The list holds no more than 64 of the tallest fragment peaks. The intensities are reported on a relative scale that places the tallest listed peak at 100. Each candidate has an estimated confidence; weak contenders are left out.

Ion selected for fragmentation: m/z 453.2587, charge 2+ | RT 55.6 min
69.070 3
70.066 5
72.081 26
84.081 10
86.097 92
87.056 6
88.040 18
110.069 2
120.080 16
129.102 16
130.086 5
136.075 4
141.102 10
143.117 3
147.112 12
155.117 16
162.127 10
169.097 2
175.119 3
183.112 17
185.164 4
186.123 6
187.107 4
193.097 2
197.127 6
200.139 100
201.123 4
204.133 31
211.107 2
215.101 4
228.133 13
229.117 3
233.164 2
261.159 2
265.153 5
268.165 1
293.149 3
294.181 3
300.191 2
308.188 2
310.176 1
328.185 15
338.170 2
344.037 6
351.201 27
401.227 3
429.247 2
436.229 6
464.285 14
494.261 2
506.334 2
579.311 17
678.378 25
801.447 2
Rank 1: NIVDLFGK
ID confidence: 99%
Competing matches: nothing close
Mods: none; Elemental formula: C42H68N10O12; Precursor mass error: +1.1 ppm; Share of listed intensity explained: 79%; Bonds covered: 6 of 7; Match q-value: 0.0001; Residues the ladder does not order: N1-I2
Interpreted peaks: imm(V) 72.081, imm(K-NH3) 84.081, imm(L/I) 86.097, a1+ 87.056, imm(D) 88.040, imm(F) 120.080, y1-H2O+ 129.102, y1-NH3+ 130.086, y1+ 147.112, y2-H2O+ 186.123, y2-NH3+ 187.107, a2+ 200.139, internal DL-CO 201.123, y2+ 204.133, b2-NH3+ 211.107, internal VD 215.101, b2+ 228.133, internal DL 229.117, internal LF-CO 233.164, internal LF 261.159, b3-NH3+ 310.176, internal IVD 328.185, y3+ 351.201, y4+ 464.285, y5+ 579.311, y6+ 678.378

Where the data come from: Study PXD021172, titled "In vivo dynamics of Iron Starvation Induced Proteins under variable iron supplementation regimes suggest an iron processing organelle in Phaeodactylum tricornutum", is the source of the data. Sampled organism(s): Phaeodactylum tricornutum. Sample details: material: cells. The protein sample was treated with trypsin for digestion. Instrument | Q Exactive Plus.